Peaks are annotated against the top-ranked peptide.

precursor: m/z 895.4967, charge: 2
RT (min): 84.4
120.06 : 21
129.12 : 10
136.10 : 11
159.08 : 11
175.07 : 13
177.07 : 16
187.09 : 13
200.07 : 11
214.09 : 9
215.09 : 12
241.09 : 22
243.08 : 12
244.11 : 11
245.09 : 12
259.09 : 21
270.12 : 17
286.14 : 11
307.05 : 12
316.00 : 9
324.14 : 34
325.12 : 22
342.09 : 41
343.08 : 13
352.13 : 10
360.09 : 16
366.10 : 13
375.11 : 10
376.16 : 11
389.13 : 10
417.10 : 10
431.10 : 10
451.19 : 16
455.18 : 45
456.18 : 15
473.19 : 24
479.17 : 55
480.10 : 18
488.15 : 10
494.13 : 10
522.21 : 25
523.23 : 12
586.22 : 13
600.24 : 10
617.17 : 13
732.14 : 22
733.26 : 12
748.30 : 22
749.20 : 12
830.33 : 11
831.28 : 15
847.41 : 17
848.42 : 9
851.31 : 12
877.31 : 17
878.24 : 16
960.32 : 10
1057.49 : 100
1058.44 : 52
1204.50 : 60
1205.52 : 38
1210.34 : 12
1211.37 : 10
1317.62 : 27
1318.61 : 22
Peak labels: [(175.07, "y1"), (375.11, "y3"), (522.21, "y4"), (847.41, "y7"), (1057.49, "y9"), (1204.50, "y10"), (1317.62, "y11"), (259.09, "b2"), (360.09, "b3"), (473.19, "b4"), (586.22, "b5"), (830.33, "b7"), (245.09, "y2-NH3"), (241.09, "b2-H2O"), (342.09, "b3-H2O"), (455.18, "b4-H2O"), (120.06, "Imm-F"), (848.42, "y7 iso1"), (1058.44, "y9 iso1"), (1205.52, "y10 iso1"), (1318.61, "y11 iso1")]
Sequence: [Carbamidomethyl]-NSTIIFPLPIDFISR
Confidence in the match: tentative, 50%
Alternatives: [Carbamidomethyl]-NSTIIFPLPIDFLSR (doubtful, 20%); something else (doubtful, 30%)
These differ only by I and L, which have the same mass.
Measured neutral mass: 1788.979 Da

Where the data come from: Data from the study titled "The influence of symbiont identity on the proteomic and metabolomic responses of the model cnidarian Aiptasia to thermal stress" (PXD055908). Taxonomy: Exaiptasia diaphana. Sample conditions: material: host tissue fraction (symbionts removed). Protease: trypsin. Fragmentation: HCD; instrument: Orbitrap Fusion Lumos. MS2 resolution: low (0.5 m/z tolerance).